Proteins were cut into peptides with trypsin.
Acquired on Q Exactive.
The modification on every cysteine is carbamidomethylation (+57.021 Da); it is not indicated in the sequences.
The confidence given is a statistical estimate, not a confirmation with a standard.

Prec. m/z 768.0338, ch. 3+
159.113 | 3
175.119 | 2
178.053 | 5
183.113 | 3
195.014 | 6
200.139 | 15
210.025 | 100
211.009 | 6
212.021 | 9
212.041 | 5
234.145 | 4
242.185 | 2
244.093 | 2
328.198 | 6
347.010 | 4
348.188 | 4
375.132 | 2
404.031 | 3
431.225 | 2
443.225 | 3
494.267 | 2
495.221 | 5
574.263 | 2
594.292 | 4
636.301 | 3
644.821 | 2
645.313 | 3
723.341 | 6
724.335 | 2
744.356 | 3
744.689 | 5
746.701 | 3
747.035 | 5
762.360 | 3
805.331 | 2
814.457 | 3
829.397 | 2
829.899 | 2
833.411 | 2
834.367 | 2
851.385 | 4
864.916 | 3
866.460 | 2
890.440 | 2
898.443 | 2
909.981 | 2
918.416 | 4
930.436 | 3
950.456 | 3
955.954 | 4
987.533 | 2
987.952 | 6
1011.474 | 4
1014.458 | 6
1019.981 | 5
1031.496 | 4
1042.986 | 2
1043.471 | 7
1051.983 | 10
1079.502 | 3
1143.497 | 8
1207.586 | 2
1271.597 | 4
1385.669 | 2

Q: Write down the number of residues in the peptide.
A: A total of 19 residues.

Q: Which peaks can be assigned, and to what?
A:
mz,ion
200.139,b2
1051.983,y17++
1143.497,y9
1043.471,y17-NH3++
987.952,y16++
1014.458,y8
328.198,b3
723.341,y6
1019.981,y17-CH4SO++
747.035,precursor-CH4SO+++ 13C
495.221,y4
744.689,y18+++ 13C
348.188,y3
1271.597,y10
594.292,y5
1031.496,b9
918.416,b8
955.954,y16-CH4SO++
851.385,y7
234.145,y2
930.436,y15++
746.701,precursor-CH4SO+++
1079.502,y9-CH4SO
762.360,precursor-NH3+++
636.301,y10++
950.456,y8-CH4SO
744.356,y18+++
183.113,b2-NH3
864.916,y14++
443.225,b4
1042.986,y17-H2O++
829.899,y13++ 13C
644.821,b11++
574.263,b5
1207.586,y10-CH4SO
431.225,y4-CH4SO
805.331,b7
834.367,y7-NH3
898.443,y15-CH4SO++
829.397,y13++
375.132,int. QDM

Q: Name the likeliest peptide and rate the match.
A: AKQDMACLLKEYQEVM(ox)NSK [99%]